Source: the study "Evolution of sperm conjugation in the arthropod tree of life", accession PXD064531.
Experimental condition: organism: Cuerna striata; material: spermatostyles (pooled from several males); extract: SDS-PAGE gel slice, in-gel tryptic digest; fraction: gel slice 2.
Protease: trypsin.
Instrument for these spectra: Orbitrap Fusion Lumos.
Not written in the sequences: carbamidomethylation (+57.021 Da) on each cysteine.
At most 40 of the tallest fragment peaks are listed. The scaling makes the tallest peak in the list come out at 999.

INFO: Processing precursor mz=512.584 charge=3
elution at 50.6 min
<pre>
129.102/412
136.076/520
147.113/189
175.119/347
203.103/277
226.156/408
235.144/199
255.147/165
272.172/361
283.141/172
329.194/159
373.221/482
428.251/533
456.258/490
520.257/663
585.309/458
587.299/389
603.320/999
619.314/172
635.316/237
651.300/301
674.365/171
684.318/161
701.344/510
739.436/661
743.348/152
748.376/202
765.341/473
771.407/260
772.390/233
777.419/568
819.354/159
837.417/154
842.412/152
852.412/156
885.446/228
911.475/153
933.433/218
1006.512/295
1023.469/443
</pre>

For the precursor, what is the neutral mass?
The value is 1534.730 Da, the product of (m/z − 1.00728) and 3.

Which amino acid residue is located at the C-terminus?
R = arginine.

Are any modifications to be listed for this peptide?
Yes, oxidation on M10.

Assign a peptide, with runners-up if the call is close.
1) KLMETPANMM(+15.99)TPR: 98%

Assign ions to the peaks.
y1 = 175.119, y2-NH3 = 255.147, y2 = 272.172, int. PAN = 283.141, b3 = 373.221, y4-CH4SO = 456.258, y4 = 520.257, b5-H2O = 585.309, y5-CH4SO = 587.299, b5 = 603.320, y5 = 651.300, y6-CH4SO = 701.344, y6 = 765.341, b7 = 771.407, y7-NH3 = 819.354, b8 = 885.446, y8 = 933.433

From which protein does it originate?
Cytosol aminopeptidase (g.23115, A0A1B6EK62, Cuerna arida), residues 226 to 238.